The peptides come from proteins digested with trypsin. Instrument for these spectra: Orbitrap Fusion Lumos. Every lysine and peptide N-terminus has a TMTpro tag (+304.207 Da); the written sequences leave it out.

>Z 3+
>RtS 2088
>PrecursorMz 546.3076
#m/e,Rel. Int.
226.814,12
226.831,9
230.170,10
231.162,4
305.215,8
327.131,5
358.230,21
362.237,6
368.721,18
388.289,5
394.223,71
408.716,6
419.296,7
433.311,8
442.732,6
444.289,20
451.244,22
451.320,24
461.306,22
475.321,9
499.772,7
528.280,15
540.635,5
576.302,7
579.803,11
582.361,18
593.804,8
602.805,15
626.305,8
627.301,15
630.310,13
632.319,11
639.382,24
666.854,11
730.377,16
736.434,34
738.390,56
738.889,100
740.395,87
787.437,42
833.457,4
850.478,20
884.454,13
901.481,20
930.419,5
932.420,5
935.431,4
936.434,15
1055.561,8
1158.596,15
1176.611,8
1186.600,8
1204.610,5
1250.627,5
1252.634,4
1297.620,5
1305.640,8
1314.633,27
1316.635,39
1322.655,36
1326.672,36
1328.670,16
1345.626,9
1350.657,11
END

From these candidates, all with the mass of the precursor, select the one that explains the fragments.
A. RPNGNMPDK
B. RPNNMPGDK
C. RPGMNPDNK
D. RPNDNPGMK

D, namely RPNDNPGMK.

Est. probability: 99%
Fragment assignments:
  451.32 y1
  582.36 y2
  639.38 y3
  736.43 y4
  368.72 y4 2+
  850.48 y5
  1176.61 y8
  231.16 b1 2+
  787.44 b4
  394.22 b4 2+
  901.48 b5
  451.24 b5 2+
  499.77 b6 2+
  1055.56 b7
  528.28 b7 2+
  1186.60 b8
  593.80 b8 2+
  433.31 y1-H2O
  833.46 y5-NH3
  1158.60 y8-H2O
  579.80 y8-H2O 2+
  884.45 b5-NH3
  442.73 b5-NH3 2+
  540.64 prec-NH3 3+
  327.13 int PND
  305.22 tag ion